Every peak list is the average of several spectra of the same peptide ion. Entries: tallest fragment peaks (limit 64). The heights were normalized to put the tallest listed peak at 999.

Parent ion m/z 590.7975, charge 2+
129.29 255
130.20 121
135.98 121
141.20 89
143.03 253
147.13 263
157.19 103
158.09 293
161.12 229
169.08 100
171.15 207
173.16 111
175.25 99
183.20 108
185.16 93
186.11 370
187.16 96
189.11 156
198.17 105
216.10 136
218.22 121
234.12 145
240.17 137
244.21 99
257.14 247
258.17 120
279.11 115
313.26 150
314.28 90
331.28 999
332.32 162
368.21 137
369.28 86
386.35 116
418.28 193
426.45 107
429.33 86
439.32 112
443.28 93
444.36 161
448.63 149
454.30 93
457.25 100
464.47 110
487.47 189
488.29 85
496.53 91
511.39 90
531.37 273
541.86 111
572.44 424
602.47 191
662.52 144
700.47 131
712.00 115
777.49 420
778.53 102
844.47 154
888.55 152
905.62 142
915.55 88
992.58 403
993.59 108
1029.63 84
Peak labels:
147.13: y1
218.22: y2
331.28: y3
418.28: y4
531.37: y5
662.52: y6
777.49: y7
905.62: y8
992.58: y9
189.11: b2
313.26: y3-H2O
171.15: b2-H2O
161.12: a2
778.53: y7 13C
993.59: y9 13C
Best match: STSQDMLSLAK
Estimated confidence: high, 99%
Mods: none
Chemical formula: C48H85N13O19S
Intensity explained: 36%
Backbone bonds with an ion: 9 of 10

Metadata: The sample was obtained from Zea mays. Fragmentation used: HCD. The fragment scans are low resolution (about ±0.5 m/z).